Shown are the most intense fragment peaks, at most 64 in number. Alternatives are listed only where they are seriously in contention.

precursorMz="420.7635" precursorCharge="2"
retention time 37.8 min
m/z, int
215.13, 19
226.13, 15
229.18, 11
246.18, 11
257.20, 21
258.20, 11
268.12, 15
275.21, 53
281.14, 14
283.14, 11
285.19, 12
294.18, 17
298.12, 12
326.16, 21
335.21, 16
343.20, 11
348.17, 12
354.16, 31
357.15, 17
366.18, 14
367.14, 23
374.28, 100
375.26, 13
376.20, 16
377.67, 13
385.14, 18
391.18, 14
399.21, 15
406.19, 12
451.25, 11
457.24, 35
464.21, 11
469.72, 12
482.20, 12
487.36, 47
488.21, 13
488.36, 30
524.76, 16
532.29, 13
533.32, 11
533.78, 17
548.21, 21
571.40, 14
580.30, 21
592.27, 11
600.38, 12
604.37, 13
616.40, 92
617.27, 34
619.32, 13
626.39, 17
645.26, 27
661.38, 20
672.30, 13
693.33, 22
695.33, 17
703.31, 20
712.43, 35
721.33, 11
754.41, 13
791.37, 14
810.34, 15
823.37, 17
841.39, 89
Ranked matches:
#1 (-17.03)-QLEIVKK (prob. 90%)
Modifications: cyclisation to pyroglutamate on the N-terminus | Chemical formula: C39H69N9O11 | Calculated monoisotopic mass: 839.5117 Da | Precursor error: +0.9 ppm | Explained intensity: 25% | Order taken from the database: Q1-L2
Matched peaks:
275.21,y2
374.28,y3
487.36,y4
616.40,y5
354.16,b3
257.20,y2-H2O

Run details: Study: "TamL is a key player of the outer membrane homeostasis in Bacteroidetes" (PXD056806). The sample originates from Flavobacterium johnsoniae. Recorded for this sample: medium: CYE medium. Cleavage enzyme: trypsin. The instrument was timsTOF Pro.